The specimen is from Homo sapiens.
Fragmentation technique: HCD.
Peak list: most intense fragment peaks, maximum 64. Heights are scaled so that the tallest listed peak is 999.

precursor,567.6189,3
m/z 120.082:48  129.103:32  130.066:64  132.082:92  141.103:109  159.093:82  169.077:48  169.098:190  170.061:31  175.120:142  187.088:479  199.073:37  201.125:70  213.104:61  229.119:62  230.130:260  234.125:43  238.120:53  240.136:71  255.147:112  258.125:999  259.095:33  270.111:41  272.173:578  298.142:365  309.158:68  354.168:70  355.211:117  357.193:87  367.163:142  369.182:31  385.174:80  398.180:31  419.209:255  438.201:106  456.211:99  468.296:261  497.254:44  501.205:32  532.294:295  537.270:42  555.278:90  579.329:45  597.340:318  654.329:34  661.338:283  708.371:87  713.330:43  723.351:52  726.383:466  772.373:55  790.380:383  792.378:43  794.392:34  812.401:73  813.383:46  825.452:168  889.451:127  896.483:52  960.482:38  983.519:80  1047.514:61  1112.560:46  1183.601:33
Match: AWVPAESAVEELM(ox)PR, 0.99
PTMs: oxidation on M13; Molecular formula: C75H117N19O24S; Monoisotopic mass: 1699.8240 Da; Precursor error: +6.4 ppm; Cleavages seen: 11 of 14; Taxon: Homo sapiens; Residues the ladder does not order: A1-W2, P4-E6
Fragment assignments:
m/z 120.082:48[?]  129.103:32[?]  130.066:64[?]  132.082:92[?]  141.103:109[int PA-CO]  159.093:82[imm(W)]  169.077:48[?]  169.098:190[int PA]  170.061:31[?]  175.120:142[y1]  187.088:479[?]  199.073:37[?]  201.125:70[int VE-CO]  213.104:61[?]  229.119:62[int VE]  230.130:260[a2]  234.125:43[?]  238.120:53[?]  240.136:71[?]  255.147:112[y2-NH3]  258.125:999[b2]  259.095:33[int EE]  270.111:41[?]  272.173:578[y2]  298.142:365[int PAE]  309.158:68[?]  354.168:70[?]  355.211:117[y3-CH4SO]  357.193:87[b3]  367.163:142[?]  369.182:31[?]  385.174:80[int PAES]  398.180:31[?]  419.209:255[y3]  438.201:106[?]  456.211:99[int PAESA]  468.296:261[y4-CH4SO]  497.254:44[?]  501.205:32[?]  532.294:295[y4]  537.270:42[?]  555.278:90[int PAESAV]  579.329:45[?]  597.340:318[y5-CH4SO]  654.329:34[b6]  661.338:283[y5]  708.371:87[?]  713.330:43[?]  723.351:52[b7-H2O]  726.383:466[y6-CH4SO]  772.373:55[y6-H2O]  790.380:383[y6]  792.378:43[?]  794.392:34[b8-H2O]  812.401:73[b8]  813.383:46[?]  825.452:168[y7-CH4SO]  889.451:127[y7]  896.483:52[y8-CH4SO]  960.482:38[y8]  983.519:80[y9-CH4SO]  1047.514:61[y9]  1112.560:46[y10-CH4SO]  1183.601:33[y11-CH4SO]